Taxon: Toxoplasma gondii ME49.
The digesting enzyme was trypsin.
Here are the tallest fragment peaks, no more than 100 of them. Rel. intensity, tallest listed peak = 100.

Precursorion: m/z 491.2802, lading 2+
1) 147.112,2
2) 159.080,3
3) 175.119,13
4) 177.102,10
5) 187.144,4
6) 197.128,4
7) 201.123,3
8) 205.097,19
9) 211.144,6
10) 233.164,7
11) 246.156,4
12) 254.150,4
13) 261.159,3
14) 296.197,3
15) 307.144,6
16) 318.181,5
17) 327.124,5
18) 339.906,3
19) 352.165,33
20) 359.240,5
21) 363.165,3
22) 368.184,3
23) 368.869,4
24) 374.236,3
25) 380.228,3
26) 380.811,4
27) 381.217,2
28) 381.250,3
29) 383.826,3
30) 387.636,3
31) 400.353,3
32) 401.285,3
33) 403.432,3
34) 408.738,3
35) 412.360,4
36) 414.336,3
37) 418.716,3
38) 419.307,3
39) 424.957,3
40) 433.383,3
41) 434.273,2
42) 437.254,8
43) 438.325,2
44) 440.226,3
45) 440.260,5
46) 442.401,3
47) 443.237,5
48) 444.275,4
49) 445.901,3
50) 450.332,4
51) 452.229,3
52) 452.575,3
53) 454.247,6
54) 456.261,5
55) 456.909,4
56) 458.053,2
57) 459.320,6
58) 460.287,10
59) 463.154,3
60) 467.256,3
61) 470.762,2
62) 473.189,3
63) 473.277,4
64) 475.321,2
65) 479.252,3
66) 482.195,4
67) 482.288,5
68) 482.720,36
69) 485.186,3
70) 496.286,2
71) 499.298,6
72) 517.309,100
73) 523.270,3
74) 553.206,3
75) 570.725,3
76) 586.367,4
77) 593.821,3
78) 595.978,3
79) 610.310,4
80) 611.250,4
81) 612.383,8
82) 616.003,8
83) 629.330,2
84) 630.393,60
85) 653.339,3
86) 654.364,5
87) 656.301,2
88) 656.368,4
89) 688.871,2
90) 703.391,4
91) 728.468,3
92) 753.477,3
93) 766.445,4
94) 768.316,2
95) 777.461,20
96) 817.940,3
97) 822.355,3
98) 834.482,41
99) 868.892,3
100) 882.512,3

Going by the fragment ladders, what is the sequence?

The precursor at m/z 491.2802, charge 2+, has a neutral mass of 980.546 Da.

From the C-terminus, the y series, with water plus one proton (19.018) as its origin:
y1 175.119: +156.101 = R
y2 246.156: +71.037 = A
y3 359.240: +113.084 = L/I
y4 460.287: +101.047 = T
y5 517.309: +57.022 = G
y6 630.393: +113.084 = L/I
y7 777.461: +147.068 = F
y8 834.482: +57.021 = G
From the end of the y ladder to the whole peptide (MH+): 147.07 = F

b series | from N-terminus | start H+ (1.007):
b2 205.097: +204.090 = a gap, perhaps F + G
b3 352.165: +147.068 = F

The matched peptide is FGFLGTIAR, calculated mass 980.544 Da. Caveat: nothing in these steps tells L from I.

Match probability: 0.99
Annotation:
m/z 175.119: y1
m/z 246.156: y2
m/z 359.240: y3
m/z 460.287: y4
m/z 517.309: y5
m/z 630.393: y6
m/z 777.461: y7
m/z 834.482: y8
m/z 205.097: b2
m/z 352.165: b3
m/z 499.298: y5-H2O
m/z 612.383: y6-H2O
m/z 380.228: y7-H2O^2+
m/z 408.738: y8-H2O^2+
m/z 177.102: a2
m/z 233.164: int(FL-CO)
m/z 261.159: int(FL)
m/z 318.181: int(GFL)